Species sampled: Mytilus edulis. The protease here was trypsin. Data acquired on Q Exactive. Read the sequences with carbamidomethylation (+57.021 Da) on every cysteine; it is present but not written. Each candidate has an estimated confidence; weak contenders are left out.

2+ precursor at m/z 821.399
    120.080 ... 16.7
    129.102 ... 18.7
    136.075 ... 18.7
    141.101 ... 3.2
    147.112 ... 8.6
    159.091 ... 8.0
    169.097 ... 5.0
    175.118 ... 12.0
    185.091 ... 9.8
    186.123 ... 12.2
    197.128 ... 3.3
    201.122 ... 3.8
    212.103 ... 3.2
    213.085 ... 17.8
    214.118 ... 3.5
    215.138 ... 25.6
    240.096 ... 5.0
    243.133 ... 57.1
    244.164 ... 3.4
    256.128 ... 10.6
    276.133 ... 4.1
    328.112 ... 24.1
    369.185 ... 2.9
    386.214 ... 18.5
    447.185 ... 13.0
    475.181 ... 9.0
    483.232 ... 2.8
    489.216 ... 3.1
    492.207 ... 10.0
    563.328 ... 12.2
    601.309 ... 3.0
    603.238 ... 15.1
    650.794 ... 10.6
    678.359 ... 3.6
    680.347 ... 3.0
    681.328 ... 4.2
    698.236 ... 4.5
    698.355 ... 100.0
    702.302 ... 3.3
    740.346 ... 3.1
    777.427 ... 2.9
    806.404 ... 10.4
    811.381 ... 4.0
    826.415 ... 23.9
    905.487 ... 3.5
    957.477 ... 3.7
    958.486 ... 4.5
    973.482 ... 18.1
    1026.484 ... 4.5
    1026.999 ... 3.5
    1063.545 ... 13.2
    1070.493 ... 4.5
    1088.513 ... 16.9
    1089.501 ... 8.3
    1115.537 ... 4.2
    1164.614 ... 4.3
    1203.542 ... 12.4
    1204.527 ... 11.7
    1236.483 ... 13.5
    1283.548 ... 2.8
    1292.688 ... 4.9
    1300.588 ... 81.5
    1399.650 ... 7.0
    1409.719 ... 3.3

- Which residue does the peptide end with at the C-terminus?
  That is arginine (R).

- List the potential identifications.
  LEVPDDFQPTNPNR (prob. 99%)

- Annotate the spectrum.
  * 120.080 = Imm-F
* 175.118 = y1
* 185.091 = internal PD-CO
* 197.128 = internal VP
* 212.103 = internal NP
* 213.085 = internal PD
* 215.138 = a2
* 243.133 = b2
* 276.133 = internal FQ
* 328.112 = internal PDD
* 369.185 = y3-NH3
* 386.214 = y3
* 475.181 = internal PDDF
* 483.232 = y4-NH3
* 601.309 = y5
* 603.238 = internal PDDFQ
* 650.794 = y11²⁺
* 680.347 = y6-H2O
* 681.328 = y6-NH3
* 698.355 = y6
* 826.415 = y7
* 973.482 = y8
* 1070.493 = y9-H2O
* 1088.513 = y9
* 1203.542 = y10
* 1283.548 = y11-NH3
* 1300.588 = y11
* 1399.650 = y12

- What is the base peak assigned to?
  At m/z 698.355: y6, corresponding to the last 6 residues (PTNPNR), charge 1+.

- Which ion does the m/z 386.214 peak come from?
  The peak at m/z 386.214 is y3: the last 3 residues (PNR), charge 1+.